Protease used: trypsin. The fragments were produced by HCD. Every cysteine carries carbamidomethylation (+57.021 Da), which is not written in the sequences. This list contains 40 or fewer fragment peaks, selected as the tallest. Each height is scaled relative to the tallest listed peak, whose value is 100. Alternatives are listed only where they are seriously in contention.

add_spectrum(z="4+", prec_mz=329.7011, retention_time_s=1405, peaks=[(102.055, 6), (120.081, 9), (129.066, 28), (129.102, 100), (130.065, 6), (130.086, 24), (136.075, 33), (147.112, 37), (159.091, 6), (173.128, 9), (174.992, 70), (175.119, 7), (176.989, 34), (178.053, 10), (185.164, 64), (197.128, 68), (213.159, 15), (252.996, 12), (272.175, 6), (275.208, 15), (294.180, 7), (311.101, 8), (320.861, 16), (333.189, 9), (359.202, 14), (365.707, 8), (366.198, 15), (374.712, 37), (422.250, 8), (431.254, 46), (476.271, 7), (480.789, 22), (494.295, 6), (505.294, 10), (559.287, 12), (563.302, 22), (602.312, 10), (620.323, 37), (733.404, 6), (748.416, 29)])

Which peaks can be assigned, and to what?
147.112 → y_1 +K
275.208 → y_2 +K
505.294 → y_4 +TE
620.323 → y_5 +D
748.416 → y_6 +K
374.712 → y_6 2+
431.254 → y_7 2+ +I
480.789 → y_8 2+ +V
320.861 → y_8 3+
129.102 → y_1-H2O
130.086 → y_1-NH3
602.312 → y_5-H2O
365.707 → y_6-H2O 2+
366.198 → y_6-NH3 2+
422.250 → y_7-H2O 2+
102.055 → a_1

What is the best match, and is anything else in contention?
EIIVIKDTEKK (99%)

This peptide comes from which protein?
A-kinase anchor protein 4 (AKAP4, Q5JQC9), residues 78 to 88.

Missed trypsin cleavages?
2, after K6 and K10.